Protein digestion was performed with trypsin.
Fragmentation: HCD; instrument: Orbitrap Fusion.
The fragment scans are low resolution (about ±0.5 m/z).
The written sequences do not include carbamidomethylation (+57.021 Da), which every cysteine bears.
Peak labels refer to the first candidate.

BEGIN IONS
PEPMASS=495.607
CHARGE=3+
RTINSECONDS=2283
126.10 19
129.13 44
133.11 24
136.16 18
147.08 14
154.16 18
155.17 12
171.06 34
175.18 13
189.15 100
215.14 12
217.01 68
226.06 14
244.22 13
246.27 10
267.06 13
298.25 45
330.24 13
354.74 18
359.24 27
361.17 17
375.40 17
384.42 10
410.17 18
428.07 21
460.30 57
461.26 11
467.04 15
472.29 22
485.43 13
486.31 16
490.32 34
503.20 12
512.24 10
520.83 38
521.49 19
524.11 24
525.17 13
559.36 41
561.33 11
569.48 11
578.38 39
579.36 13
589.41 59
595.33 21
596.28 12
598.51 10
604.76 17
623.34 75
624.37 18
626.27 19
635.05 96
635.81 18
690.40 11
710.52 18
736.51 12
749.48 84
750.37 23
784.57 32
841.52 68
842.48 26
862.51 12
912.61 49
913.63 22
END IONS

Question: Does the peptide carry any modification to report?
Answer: The answer is no.

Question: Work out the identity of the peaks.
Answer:
175.18 → y1
246.27 → y2
359.24 → y3
460.30 → y4
559.36 → y5
784.57 → y7
841.52 → y8
912.61 → y9
520.83 → y10²⁺
578.38 → y11²⁺
635.05 → y12²⁺
217.01 → b2
330.24 → b3
189.15 → a2
461.26 → y4 isotope
842.48 → y8 isotope
913.63 → y9 isotope

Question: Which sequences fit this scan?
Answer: SELDKAGPQVTLAR
Assignment confidence: 99%

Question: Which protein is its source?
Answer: MxaK protein (KEC54_23230, A0AAX3WD37), residues 135 to 148; the same sequence is also encoded elsewhere (other genes: 1).